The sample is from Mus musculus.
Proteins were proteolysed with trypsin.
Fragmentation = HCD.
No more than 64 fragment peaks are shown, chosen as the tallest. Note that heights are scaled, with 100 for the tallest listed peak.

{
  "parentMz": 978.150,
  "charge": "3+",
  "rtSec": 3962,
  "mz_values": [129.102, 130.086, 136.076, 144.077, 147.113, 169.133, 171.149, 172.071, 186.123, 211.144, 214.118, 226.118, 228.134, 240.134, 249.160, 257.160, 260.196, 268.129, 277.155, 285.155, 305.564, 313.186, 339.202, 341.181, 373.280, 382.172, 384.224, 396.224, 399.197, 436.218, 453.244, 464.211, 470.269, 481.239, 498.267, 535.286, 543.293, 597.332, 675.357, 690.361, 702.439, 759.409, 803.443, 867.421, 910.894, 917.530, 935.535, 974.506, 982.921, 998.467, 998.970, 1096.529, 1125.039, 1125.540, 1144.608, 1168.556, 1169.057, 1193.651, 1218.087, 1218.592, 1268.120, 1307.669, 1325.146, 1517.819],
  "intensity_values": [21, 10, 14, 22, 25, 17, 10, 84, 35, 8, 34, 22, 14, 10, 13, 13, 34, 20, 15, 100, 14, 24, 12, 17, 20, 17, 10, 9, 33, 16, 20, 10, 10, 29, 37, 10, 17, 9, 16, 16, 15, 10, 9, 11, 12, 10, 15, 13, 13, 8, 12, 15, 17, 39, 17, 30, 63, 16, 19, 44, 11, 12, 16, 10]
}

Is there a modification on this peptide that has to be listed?
No modification to report.

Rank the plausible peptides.
NGINVVSGPVFDFDYDGRYDSLEILK - 0.99

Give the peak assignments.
[(147.113, "y1"), (260.196, "y2"), (373.280, "y3"), (702.439, "y6"), (1193.651, "y10"), (867.421, "y14^2"), (998.467, "y16^2"), (1096.529, "y18^2"), (1125.039, "y19^2"), (1168.556, "y20^2"), (1218.087, "y21^2"), (172.071, "b2"), (285.155, "b3"), (399.197, "b4"), (498.267, "b5"), (597.332, "b6"), (129.102, "y1-H2O"), (130.086, "y1-NH3"), (268.129, "b3-NH3"), (382.172, "b4-NH3"), (481.239, "b5-NH3"), (144.077, "a2"), (257.160, "a3"), (470.269, "a5"), (186.123, "internal-NV-CO"), (214.118, "internal-NV"), (228.134, "internal-IN"), (313.186, "internal-NVV"), (341.181, "internal-VSGP"), (384.224, "internal-GINV"), (136.076, "imm(Y)"), (998.970, "y16^2 13C"), (1125.540, "y19^2 13C"), (1169.057, "y20^2 13C"), (1218.592, "y21^2 13C")]

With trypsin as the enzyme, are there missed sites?
1 (after R18).

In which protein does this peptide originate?
Ectonucleotide pyrophosphatase/phosphodiesterase family member 1 (Enpp1, P06802), residues 770 to 795.